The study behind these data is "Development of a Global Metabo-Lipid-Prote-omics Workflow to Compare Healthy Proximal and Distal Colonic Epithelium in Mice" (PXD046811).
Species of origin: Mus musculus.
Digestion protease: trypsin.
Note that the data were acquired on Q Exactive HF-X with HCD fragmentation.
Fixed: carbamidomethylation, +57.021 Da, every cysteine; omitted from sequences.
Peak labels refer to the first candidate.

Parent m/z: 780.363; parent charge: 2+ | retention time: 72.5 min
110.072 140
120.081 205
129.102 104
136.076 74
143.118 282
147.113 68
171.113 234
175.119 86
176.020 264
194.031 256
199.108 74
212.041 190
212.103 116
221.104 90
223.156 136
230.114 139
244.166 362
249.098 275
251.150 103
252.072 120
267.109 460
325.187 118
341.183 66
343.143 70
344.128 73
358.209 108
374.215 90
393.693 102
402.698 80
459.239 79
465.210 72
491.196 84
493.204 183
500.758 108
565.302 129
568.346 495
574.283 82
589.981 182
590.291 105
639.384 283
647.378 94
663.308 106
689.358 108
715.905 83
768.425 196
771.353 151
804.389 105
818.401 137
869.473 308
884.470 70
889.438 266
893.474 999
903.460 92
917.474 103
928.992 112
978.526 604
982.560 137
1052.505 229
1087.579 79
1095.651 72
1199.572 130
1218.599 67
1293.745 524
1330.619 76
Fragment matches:
y1: 175.12
y3: 374.22
y5: 590.29
y6: 689.36
y7: 818.40
y8: 889.44
y9: 1052.51
y10: 1199.57
y11: 1330.62
b2: 230.11
b2-H2O: 212.10
b3-H2O: 343.14
b3-NH3: 344.13
b4-NH3: 491.20
prec-H2O++: 771.35
immonium F: 120.08
immonium Y: 136.08
Candidates, best first: {"QTMFYAEVTDAQR": "confident"}
Modified residues: none
Elemental formula: C67H102N18O23S
Calculated mass: 1558.7086 Da
Matched intensity: 19%
Stretches of unproven order: Q1-T2, T9-D10, A11-Q12